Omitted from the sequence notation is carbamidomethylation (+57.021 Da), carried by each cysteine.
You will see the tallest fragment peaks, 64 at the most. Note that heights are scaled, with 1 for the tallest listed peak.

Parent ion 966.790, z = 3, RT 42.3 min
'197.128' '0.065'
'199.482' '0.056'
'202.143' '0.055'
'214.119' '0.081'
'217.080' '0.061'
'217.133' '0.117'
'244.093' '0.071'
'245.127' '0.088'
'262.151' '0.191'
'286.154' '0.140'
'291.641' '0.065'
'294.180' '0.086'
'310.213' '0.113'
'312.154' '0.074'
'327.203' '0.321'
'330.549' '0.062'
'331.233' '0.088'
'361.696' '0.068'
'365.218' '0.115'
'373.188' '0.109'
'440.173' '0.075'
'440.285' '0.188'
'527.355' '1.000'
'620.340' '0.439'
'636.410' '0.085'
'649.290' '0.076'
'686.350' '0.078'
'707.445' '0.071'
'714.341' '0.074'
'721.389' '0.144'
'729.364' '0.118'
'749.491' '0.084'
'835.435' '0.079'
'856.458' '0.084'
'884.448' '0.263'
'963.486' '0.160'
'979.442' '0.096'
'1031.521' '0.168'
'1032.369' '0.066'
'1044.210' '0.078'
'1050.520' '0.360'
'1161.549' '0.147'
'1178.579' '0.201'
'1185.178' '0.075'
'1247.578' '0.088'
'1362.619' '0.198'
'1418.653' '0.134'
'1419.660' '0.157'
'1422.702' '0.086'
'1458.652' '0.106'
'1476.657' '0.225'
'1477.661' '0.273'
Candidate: RTPETEGIFTDDNPFQSGANTPASAFK, probability 99%
Calculated monoisotopic mass: 2897.3468 Da
Bond coverage: 15 of 26
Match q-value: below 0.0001
Organism: Chaetomium thermophilum
Measured neutral mass: 2897.348 Da
Ions assigned:
* 217.080 = int. TD
* 217.133 = int. PF-28
* 245.127 = int. PF
* 262.151 = y5^2+
* 294.180 = y2
* 365.218 = y3
* 373.188 = int. PFQ
* 620.340 = y6
* 686.350 = a6
* 714.341 = b6
* 721.389 = y7
* 835.435 = y8
* 856.458 = a8
* 884.448 = b8
* 963.486 = y10
* 1031.521 = b9
* 1050.520 = y11
* 1161.549 = y12-17
* 1178.579 = y12
* 1247.578 = b11
* 1362.619 = b12
* 1422.702 = y14
* 1458.652 = b13-18
* 1476.657 = b13
* 1477.661 = b13 iso1

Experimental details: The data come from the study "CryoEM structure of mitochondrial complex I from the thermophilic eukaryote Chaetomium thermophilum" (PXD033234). The sample was sourced from Thermochaetoides thermophila. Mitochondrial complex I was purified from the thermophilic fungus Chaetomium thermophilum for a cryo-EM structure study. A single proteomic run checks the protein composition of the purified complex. Sample details: material: purified mitochondrial complex I. Digested with trypsin. Precursors were fragmented using HCD; instrument: Orbitrap Fusion Lumos.